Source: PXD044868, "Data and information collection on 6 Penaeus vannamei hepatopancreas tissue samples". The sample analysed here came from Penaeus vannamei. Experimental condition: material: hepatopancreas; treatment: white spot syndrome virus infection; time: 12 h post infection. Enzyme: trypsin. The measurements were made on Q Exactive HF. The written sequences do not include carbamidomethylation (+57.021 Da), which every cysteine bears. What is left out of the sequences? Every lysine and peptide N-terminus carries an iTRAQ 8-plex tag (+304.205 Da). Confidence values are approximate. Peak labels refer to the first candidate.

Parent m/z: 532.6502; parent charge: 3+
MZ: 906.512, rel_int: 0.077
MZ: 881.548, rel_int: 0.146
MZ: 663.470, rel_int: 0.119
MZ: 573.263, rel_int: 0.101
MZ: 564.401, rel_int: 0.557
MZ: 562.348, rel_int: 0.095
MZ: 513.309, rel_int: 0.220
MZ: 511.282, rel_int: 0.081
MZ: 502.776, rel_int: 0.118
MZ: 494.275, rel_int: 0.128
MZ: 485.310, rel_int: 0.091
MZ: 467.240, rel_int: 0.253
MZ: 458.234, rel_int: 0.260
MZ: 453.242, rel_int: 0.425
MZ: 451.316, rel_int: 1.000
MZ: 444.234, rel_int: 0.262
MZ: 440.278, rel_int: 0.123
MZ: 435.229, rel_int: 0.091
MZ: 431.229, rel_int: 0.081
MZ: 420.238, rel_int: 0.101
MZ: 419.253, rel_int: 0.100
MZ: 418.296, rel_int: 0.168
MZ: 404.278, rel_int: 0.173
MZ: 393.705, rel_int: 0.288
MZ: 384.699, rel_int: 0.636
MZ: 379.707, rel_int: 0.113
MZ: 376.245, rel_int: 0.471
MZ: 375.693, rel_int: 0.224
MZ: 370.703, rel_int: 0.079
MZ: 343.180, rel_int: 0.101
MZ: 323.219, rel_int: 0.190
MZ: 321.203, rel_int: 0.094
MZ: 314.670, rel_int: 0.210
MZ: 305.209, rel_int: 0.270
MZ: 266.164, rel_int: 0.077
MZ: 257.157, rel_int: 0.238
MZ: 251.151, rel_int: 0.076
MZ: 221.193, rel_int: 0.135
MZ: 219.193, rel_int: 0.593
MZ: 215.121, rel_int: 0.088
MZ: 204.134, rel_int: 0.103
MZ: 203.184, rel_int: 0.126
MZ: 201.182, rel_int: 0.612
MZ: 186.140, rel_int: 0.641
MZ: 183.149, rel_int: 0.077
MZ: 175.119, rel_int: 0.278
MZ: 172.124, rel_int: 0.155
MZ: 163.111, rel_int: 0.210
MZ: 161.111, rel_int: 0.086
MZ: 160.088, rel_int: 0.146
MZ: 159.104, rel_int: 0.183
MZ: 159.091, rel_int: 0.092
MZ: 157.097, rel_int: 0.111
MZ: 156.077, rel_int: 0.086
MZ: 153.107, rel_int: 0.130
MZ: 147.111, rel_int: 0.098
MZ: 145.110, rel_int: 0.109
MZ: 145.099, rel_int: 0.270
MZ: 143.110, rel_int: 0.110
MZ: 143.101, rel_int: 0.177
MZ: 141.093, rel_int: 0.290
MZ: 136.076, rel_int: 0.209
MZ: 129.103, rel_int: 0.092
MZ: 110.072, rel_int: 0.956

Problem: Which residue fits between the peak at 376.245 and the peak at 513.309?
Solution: Difference 137.064, in line with histidine (H) (residue mass 137.059).

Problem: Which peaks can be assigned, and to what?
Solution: 451.316 is y1 | 564.401 is y2 | 663.470 is y3 | 376.245 is b1 | 513.309 is b2 | 257.157 is b2(2+) | 314.670 is b3(2+) | 343.180 is b4(2+) | 393.705 is b5(2+) | 467.240 is b6(2+) | 384.699 is b5-H2O(2+) | 458.234 is b6-H2O(2+) | 485.310 is a2 | 110.072 is H immonium | 305.209 is whole tag

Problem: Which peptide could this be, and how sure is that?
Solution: AHN(+0.98)GTFVIK (near certain, 99%)

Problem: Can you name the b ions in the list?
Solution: b1, b2, b3, b4, b5 and b6.

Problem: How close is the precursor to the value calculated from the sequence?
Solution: By calculation the m/z is 532.6504, which means an error of -0.3 ppm.

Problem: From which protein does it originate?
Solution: Projectin (C7M84_009914, A0A423T5F8), residues 610 to 618.

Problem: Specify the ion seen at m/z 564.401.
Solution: m/z 564.401 is due to y2, that is, the last 2 residues (IK), charge 1+.